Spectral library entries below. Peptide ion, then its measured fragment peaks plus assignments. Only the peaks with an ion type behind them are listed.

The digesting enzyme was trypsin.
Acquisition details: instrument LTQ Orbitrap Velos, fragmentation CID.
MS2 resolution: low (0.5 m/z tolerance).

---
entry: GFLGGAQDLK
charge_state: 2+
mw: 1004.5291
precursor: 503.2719
mz_values: [177.1, 205.0, 260.2, 318.2, 375.2, 401.3, 432.3, 485.4, 494.1, 556.3, 574.4, 631.4, 632.4, 688.4, 689.4, 746.4, 801.5, 802.5, 859.4, 860.5]
intensity_values: [9, 13, 9, 19, 18, 61, 5, 15, 28, 8, 7, 39, 7, 100, 7, 8, 33, 3, 10, 3]
ann: ["a2", "b2", "y2", "b3", "y3 or b4", "y8++", "b5", "y4-H2O or b6-H2O", "prec-H2O++", "y5-H2O", "y5", "y6", "y6 13C", "y7", "y7 13C", "b8", "y8", "y8 13C", "b9", "b9 13C"]
Estimated probability: 99%

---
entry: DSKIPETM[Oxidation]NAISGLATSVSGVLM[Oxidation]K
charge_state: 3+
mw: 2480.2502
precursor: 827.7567
mz_values: [407.2, 563.4, 564.3, 609.0, 650.4, 651.4, 728.4, 737.6, 749.5, 773.1, 782.5, 836.5, 867.2, 916.6, 937.5, 938.5, 951.2, 960.2, 979.6, 988.6, 990.5, 1008.5, 1009.5, 1010.7, 1019.8, 1029.2, 1038.2, 1094.8, 1168.3, 1247.7, 1265.8]
intensity_values: [15, 46, 7, 9, 42, 12, 8, 29, 21, 51, 8, 9, 15, 35, 33, 9, 23, 100, 8, 17, 11, 22, 9, 20, 23, 16, 59, 25, 38, 8, 12]
ann: ["y3", "y5", "y5 13C", "b11++", "y6", "y6 13C", "b14-H2O++", "b14++", "y7", "b15++", "y16++", "y8", "b17++", "b18++", "y9", "y9 13C", "b19-H2O++", "b19++", "b20-H2O++", "b20++", "y10-H2O", "y10", "y10 13C", "y20-H2O++", "y20++", "b21-H2O++", "b21++", "b22++", "b23++", "y13-H2O", "y13"]
Estimated probability: 99%

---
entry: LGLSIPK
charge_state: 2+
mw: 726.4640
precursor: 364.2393
mz_values: [143.1, 171.1, 244.2, 279.2, 284.2, 353.3, 355.3, 357.3, 371.2, 444.3, 445.4, 484.3, 557.4, 558.4, 581.4, 614.5, 615.5]
intensity_values: [5, 19, 8, 8, 7, 4, 10, 5, 2, 43, 3, 4, 73, 7, 3, 100, 12]
ann: ["a2", "b2", "y2", "y5++", "b3", "b4-H2O", "prec-H2O++", "y3", "b4", "y4", "y4 13C", "b5", "y5", "y5 13C", "b6", "y6", "y6 13C"]
Estimated probability: 98%

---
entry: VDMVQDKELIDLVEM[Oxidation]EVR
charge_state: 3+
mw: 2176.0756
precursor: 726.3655
mz_values: [403.2, 446.4, 550.3, 586.6, 644.0, 679.3, 680.3, 691.5, 693.6, 700.2, 750.1, 778.4, 779.4, 814.6, 891.5, 952.7, 982.3, 1002.2, 1006.5, 1007.6, 1058.5, 1059.6, 1171.7, 1172.7, 1286.7, 1287.6]
intensity_values: [10, 8, 22, 12, 77, 99, 28, 12, 12, 32, 27, 70, 18, 21, 16, 46, 19, 100, 30, 13, 18, 9, 11, 8, 13, 10]
ann: ["y3", "y7++", "y4", "b10++", "b11++", "y5", "y5 13C", "b12-H2O++", "y17+++", "b12++", "b13++", "y6", "y6 13C", "b14++", "y7", "b16++", "y16++", "b17++", "y8", "y8 13C", "b9", "b9 13C", "b10", "b10 13C", "b11", "b11 13C"]
Estimated probability: 99%